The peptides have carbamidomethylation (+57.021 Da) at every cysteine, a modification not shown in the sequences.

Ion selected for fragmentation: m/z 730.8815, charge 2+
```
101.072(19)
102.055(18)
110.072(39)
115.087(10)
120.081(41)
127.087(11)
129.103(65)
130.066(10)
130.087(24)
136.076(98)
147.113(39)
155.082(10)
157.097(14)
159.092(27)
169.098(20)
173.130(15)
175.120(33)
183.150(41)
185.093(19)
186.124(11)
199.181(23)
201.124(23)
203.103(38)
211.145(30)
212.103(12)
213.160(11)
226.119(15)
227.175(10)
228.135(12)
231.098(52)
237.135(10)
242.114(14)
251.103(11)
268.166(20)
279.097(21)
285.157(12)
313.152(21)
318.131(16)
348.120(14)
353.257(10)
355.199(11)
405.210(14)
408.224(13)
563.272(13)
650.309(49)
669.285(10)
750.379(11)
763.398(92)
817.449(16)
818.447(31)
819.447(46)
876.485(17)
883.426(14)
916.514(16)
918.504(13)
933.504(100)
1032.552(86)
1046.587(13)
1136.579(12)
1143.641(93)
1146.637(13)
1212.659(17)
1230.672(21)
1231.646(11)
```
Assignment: TESPLGILSSASGNK
Match confidence: 0.99
Lower-ranked matches: none
Modified residues: none; Elemental formula: C61H105N17O24; Error: -2.3 ppm; Backbone bonds with an ion: 9 of 14; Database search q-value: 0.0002; From protein: Phosphodiesterase (Tb09.160.3630, Q38F42); Taxon: Trypanosoma brucei; Neutral mass: 1459.748 Da; Residues whose order the peaks leave open: T1-E2, S9-A11, S12-N14
Peak assignments: Imm-E (102.055) | y1-H2O (129.103) | y1-NH3 (130.087) | y1 (147.113) | a2 (203.103) | b2 (231.098) | int. PLG (268.166) | b3 (318.131) | int. SPLG (355.199) | y4 (405.210) | y7 (650.309) | y8 (763.398) | y9 (876.485) | y10 (933.504) | y11 (1046.587) | y12 (1143.641) | y13-H2O (1212.659) | y13 (1230.672)

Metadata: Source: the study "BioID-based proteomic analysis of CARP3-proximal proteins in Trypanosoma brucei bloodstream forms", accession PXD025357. Sample source (organism): Trypanosoma brucei. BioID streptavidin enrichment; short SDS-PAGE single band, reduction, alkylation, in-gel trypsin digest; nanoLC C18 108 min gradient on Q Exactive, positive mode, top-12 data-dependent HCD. Conditions of this sample: material: cells; time: bloodstream form. The digesting enzyme was trypsin. The spectra were recorded on Q Exactive. The peak lists were processed by MaxQuant, which moves fragments of known charge to their 1+ m/z.